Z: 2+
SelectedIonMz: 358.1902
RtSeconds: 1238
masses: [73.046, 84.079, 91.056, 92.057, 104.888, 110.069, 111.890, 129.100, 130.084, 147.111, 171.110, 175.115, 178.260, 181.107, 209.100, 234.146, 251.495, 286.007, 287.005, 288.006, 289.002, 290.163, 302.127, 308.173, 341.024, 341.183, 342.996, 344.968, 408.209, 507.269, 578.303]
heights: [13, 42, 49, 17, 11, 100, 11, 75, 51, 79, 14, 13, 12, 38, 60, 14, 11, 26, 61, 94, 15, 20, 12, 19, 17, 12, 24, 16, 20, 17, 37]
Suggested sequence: HAVSSSK 99%
Formula: C29H50N10O11; Calculated mass: 714.3661 Da; Mass error: -0.3 ppm; Intensity explained: 59%; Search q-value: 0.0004; Residues whose order the peaks leave open: none
Peak annotations:
| m/z | ion |
|---|---|
| 84.079 | imm(K-NH3) |
| 110.069 | imm(H) |
| 129.100 | y1-H2O |
| 130.084 | y1-NH3 |
| 147.111 | y1 |
| 171.110 | internal AV |
| 181.107 | a2 |
| 209.100 | b2 |
| 234.146 | y2 |
| 290.163 | b3-H2O |
| 308.173 | b3 |
| 408.209 | y4 |
| 507.269 | y5 |
| 578.303 | y6 |

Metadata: Sample conditions: organism: Saccharomyces cerevisiae. The digesting enzyme was trypsin. Fragmentation type: HCD.